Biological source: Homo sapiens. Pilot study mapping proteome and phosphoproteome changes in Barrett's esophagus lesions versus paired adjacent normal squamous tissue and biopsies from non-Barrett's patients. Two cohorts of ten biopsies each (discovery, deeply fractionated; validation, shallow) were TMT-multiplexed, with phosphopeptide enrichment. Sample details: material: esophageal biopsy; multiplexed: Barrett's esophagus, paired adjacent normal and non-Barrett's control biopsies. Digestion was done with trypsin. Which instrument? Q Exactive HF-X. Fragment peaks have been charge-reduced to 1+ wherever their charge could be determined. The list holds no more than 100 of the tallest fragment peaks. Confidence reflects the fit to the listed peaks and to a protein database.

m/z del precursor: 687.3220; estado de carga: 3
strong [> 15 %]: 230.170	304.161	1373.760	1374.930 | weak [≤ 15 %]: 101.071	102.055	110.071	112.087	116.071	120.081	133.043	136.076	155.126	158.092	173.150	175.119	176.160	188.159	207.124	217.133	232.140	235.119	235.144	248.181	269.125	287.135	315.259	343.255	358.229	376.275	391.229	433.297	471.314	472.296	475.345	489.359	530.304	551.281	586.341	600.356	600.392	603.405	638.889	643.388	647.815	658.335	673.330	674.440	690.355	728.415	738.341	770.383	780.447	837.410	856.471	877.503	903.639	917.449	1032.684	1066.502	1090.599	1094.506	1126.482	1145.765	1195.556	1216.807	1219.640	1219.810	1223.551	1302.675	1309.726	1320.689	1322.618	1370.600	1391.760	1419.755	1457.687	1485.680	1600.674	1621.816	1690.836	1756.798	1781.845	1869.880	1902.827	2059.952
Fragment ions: 175.12 y(1) +R | 304.16 y(2) +E | 738.34 y(6) | 837.41 y(7) +V | 1126.48 y(9) +C[+57.0215]E | 1370.60 y(11) +PF | 690.36 b(4) | 1094.51 b(7) +PFC[+57.0215] | 1223.55 b(8) +E | 1322.62 b(9) +V | 1485.68 b(10) +Y | 1756.80 b(13) +VGD | 158.09 y(1)-NH3 | 287.14 y(2)-NH3 | 673.33 b(4)-NH3 | 770.38 b(5)-NH3 | 917.45 b(6)-NH3 | 1195.56 a(8) | 1457.69 a(10) | 2059.95 p | 102.06 Imm-E | 112.09 Imm-R-NH3 | 120.08 Imm-F | 133.04 Imm-C(cam) | 136.08 Imm-Y | 230.17 whole tag
Assignment: [+229.1629]-SGC[+57.0215]RPFC[+57.0215]EVYVGDER, probability 0.99
Mods: a TMT 6/10/11-plex tag on the N-terminus, carbamidomethylation on C3 and carbamidomethylation on C7
Formula: C84[13C]4H135N24[15N]O28S2
Theoretical neutral mass: 2058.9454 Da
Explained intensity: 34%
Cleavages seen: 8 of 14
Order not shown by the fragments: S1-R4, P5-F6, V11-D13